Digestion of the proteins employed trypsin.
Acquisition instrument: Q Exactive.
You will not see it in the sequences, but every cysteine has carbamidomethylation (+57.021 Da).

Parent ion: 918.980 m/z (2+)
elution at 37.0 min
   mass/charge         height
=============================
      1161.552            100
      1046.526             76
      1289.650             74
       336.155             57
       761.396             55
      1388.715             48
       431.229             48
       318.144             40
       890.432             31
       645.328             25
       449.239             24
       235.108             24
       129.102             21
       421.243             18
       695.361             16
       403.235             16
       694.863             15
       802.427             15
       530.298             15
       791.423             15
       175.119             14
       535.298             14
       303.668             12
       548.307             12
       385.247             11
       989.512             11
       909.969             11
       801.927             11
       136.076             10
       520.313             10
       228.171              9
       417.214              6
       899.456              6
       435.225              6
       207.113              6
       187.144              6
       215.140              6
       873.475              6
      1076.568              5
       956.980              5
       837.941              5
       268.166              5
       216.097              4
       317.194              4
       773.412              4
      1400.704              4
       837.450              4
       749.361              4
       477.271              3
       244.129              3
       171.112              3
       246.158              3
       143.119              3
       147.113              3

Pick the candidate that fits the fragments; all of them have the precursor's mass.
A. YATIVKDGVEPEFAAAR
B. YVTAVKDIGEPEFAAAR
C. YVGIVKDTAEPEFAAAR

Choice A (YATIVKDGVEPEFAAAR).

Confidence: confident, 99%
Fragment annotation: {"175.119": "y1", "246.158": "y2", "317.194": "y3", "535.298": "y5", "761.396": "y7", "890.432": "y8", "989.512": "y9", "1046.526": "y10", "1161.552": "y11", "1289.650": "y12", "645.328": "y12²⁺", "1388.715": "y13", "694.863": "y13²⁺", "801.927": "y15²⁺", "837.450": "y16²⁺", "235.108": "b2", "336.155": "b3", "449.239": "b4", "548.307": "b5", "791.423": "b7", "1076.568": "b10", "318.144": "b3-H2O", "431.229": "b4-H2O", "530.298": "b5-H2O", "773.412": "b7-H2O", "207.113": "a2", "421.243": "a4", "520.313": "a5", "909.969": "precursor-H2O²⁺", "187.144": "internal TI-CO", "215.140": "internal TI", "228.171": "internal VK", "244.129": "internal KD", "385.247": "internal ATIV", "136.076": "imm Y", "695.361": "y13²⁺ 13C", "802.427": "y15²⁺ 13C"}